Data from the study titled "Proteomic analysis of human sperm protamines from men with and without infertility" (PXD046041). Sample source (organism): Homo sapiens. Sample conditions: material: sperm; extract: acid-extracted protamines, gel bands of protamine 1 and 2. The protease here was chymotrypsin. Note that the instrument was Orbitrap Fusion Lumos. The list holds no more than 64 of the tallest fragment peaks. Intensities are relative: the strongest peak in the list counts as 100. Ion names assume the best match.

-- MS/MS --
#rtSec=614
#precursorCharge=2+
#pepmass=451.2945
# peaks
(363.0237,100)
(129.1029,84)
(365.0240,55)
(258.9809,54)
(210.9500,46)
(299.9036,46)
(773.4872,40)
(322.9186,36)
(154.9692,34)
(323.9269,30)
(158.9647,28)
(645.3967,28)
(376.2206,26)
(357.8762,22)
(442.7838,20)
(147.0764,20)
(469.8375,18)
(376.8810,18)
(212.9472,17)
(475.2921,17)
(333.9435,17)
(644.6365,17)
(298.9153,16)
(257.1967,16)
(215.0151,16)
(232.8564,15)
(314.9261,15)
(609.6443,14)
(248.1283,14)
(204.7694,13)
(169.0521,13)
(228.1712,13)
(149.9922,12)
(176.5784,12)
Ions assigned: 147.0764 is y1, 475.2921 is y4, 645.3967 is y6, 773.4872 is y7, 257.1967 is b2, 442.7838 is prec-NH3++
Peptide: KKAVTKVQ (low, 40%) or KKAVVKTQ (very low, 25%)
The evidence is split between these peptides.
Measured neutral mass: 900.574 Da